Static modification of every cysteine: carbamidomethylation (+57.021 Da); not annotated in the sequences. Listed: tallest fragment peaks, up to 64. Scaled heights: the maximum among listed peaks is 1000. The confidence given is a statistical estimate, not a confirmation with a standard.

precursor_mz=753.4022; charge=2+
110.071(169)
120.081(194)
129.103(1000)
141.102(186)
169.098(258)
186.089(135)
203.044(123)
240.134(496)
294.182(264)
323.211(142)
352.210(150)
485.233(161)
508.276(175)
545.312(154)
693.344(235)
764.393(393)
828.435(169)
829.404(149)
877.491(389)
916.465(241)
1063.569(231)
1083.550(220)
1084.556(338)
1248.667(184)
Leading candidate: EKGQSVIAGQDVFK (confidence 0.99)
Elemental formula: C66H108N18O22; Theoretical neutral mass: 1504.7886 Da; Matched intensity: 60%; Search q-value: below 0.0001; From protein: Alanine--tRNA ligase (alaS, Q04JW5); Position in protein: 383-396; Measured neutral mass: 1504.790 Da; Order taken from the database: E1-K2, G3-Q4, S5-V6, G9-Q10, D11-V12, F13-K14
Fragment matches:
imm. F: 120.081
y1-H2O+: 129.103
GQ internal: 186.089
b2-H2O+: 240.134
y2+: 294.182
y4+: 508.276
y6+: 693.344
y7+: 764.393
y8+: 877.491
y10+: 1063.569
y12+: 1248.667

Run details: Organisms in this study: Streptococcus pneumoniae TIGR4 and Streptococcus pneumoniae D39. Experimental condition: strain: D39; genotype: wild type; material: cell lysate; extract: size-exclusion fractions 4-5, >10 kDa, SDS-PAGE band. The peptides come from proteins digested with trypsin. Run on Q Exactive HF.